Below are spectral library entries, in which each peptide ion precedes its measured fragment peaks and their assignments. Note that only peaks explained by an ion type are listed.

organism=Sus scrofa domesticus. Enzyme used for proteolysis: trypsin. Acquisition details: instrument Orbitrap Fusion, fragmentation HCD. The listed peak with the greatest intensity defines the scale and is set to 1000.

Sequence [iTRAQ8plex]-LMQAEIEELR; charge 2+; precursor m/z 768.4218
(158.093,151) (y1-NH3)
(175.119,679) (y1)
(260.105,83) (internal-MQ)
(271.176,118) (y2-NH3)
(288.203,592) (y2)
(329.144,176) (internal-QAE)
(390.296,172) (a1)
(417.243,215) (y3)
(418.292,686) (b1)
(460.186,83) (internal-MQAE)
(549.332,174) (b2)
(659.376,224) (y5)
(677.390,209) (b3)
(748.428,107) (b4)
(788.417,101) (y6)
(859.453,240) (y7)
(877.468,226) (b5)
(969.503,78) (y8-H2O)
(970.486,143) (y8-NH3)
(987.510,252) (y8)
(1118.551,738) (y9)
(1231.634,1000) (b8-NH3)
Confidence in the match: 99%

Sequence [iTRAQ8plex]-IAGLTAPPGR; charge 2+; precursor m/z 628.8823
(169.097,51) (internal-AP)
(175.119,253) (y1)
(270.143,77) (internal-TAP)
(312.167,171) (y3-NH3)
(329.194,86) (y3)
(390.297,164) (a1)
(408.235,55) (y4-H2O)
(409.220,737) (y4-NH3)
(418.292,648) (b1)
(426.247,583) (y4)
(480.257,45) (y5-NH3)
(489.329,177) (b2)
(497.283,208) (y5)
(546.351,153) (b3)
(598.330,221) (y6)
(659.437,104) (b4)
(711.417,71) (y7)
(742.475,81) (b5-H2O)
(760.487,92) (b5)
(768.437,391) (y8)
(813.510,57) (b6-H2O)
(831.519,104) (b6)
(839.474,1000) (y9)
Confidence in the match: 99%